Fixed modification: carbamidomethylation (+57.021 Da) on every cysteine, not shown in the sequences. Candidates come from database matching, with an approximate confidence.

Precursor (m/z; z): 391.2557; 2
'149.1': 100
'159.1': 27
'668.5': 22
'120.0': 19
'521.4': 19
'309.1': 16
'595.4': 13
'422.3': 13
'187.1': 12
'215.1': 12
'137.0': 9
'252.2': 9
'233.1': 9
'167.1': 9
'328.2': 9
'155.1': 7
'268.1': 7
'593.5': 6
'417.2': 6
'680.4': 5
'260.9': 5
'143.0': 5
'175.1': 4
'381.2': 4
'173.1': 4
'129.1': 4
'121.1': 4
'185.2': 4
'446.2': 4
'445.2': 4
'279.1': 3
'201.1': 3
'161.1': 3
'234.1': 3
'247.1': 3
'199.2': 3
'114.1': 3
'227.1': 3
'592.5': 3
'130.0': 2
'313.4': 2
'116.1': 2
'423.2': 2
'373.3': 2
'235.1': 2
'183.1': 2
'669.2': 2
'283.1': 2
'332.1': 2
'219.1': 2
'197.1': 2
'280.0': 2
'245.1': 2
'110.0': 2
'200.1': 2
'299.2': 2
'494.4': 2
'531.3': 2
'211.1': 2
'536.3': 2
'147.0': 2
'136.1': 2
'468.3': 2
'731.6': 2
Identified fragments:
mz,ion
668.5,y6
120.0,imm. F
521.4,y5
309.1,y3
422.3,y4
137.0,y1-18
252.2,y2
233.1,a2
155.1,y1
423.2,y4 isotope
Leading candidate: IFVLGPK(+8.01)
Confidence: fairly confident
Next best: IFVIGPK(+8.01) - doubtful
The I/L forms fit the peaks equally well.
Molecular formula: C33[13C]6H64N6[15N]2O8
Mass error: -2.6 ppm
Matched intensity: 29%
Backbone bonds with an ion: 6 of 6
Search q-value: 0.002
Order not shown by the fragments: none

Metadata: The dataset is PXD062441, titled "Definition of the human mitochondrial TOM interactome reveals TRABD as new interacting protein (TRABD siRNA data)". The sample originates from Homo sapiens. Conditions of this sample: strain: HEK293 Flp-In T-REx; material: whole cell lysate; medium: SILAC DMEM high glucose with 10% dialyzed FBS; time: 72 h after siRNA transfection; silac mix: TRABD siRNA versus non-targeting siRNA. Digested with trypsin. The instrument in this experiment was Orbitrap Ascend; ions were fragmented by HCD. Fragment m/z values are accurate only to about 0.5.